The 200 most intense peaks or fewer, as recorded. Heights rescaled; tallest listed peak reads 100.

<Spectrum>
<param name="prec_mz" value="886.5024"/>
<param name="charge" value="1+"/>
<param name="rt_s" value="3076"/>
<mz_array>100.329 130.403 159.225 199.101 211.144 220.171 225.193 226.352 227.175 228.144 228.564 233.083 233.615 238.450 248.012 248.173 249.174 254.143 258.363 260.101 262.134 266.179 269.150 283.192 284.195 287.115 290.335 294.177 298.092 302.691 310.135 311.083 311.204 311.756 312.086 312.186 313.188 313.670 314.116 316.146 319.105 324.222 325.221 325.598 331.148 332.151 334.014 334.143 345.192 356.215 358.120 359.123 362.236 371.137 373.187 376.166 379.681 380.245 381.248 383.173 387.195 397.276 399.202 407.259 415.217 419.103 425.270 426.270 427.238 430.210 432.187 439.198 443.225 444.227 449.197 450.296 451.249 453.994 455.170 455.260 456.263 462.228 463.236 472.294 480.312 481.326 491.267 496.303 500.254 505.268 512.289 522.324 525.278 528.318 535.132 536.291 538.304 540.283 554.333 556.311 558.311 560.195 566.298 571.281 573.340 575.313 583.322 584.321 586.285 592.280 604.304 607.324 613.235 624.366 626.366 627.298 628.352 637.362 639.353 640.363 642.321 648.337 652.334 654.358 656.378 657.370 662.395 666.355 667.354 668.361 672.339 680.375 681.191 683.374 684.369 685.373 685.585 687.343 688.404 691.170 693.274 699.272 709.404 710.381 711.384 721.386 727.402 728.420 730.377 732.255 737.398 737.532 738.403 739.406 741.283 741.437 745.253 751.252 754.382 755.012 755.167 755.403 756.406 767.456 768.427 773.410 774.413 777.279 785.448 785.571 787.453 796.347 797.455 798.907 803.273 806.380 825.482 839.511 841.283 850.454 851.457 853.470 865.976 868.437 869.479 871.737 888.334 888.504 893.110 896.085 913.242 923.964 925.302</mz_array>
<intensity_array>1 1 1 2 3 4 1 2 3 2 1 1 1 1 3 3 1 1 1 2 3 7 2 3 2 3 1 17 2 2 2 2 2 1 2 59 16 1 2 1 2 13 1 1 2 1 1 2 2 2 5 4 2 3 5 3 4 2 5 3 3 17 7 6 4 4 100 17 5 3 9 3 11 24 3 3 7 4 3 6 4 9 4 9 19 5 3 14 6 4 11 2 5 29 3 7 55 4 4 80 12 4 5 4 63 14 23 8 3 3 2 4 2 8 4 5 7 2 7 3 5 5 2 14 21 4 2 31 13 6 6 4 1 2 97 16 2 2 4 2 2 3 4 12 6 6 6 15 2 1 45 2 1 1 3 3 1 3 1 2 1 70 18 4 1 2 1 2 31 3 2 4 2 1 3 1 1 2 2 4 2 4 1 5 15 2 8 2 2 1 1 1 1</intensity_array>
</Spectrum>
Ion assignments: y4 (462.228), y5 +L (575.313), y6 +L (688.404), y7 +P (785.448), b2 +TP (199.101), b3 +L (312.186), b4 +L (425.270), b5 +M (556.311), b6 +Q (684.369), b7 +A (755.403), y3-H2O (313.188), y4-H2O (444.227), y7-NH3 (768.427), b4-H2O (407.259), b5-H2O (538.304), b6-H2O (666.355), b7-H2O (737.398), a4 (397.276), a5 (528.318), a6 (656.378), a7 (727.402), p-NH3 (869.479), int PL (211.144), int LL (227.175), int MQ (260.101), int PLL (324.222), int LMQ (373.187), int PLLM (455.260), int PLLMQ (583.322), int PLLMQA (654.358), int PLL isotope (325.221), b4 isotope (426.270), y4 isotope (463.236), int PLLMQ isotope (584.321), a6 isotope (657.370), b6-H2O isotope (667.354), b6-H2O 2nd isotope (668.361), b6 isotope (685.373), b7-H2O isotope (738.403), b7-H2O 2nd isotope (739.406), b7 isotope (756.406)
Putative IDs:
- TPLLMQAL 99%
Mods: none; Theoretical neutral mass: 885.4994 Da; Error: -4.8 ppm; Bonds covered: 7 of 7; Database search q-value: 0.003; Protein: HLA class II histocompatibility antigen gamma chain (CD74, P04233); Protein positions: 111-118; Taxon: Homo sapiens; Precursor neutral mass: 885.495 Da; Stretches of unproven order: none

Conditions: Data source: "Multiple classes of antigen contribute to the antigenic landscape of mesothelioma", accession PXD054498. The sample analysed here came from Homo sapiens. Recorded for this sample: material: pleural effusion cells; clinical group: epithelioid malignant pleural mesothelioma; extract: HLA class I peptides (W6/32 immunoprecipitation). The experiment did not involve protease digestion of the sample. Mass spectrometer used: Bruker Daltonics timsTOF series.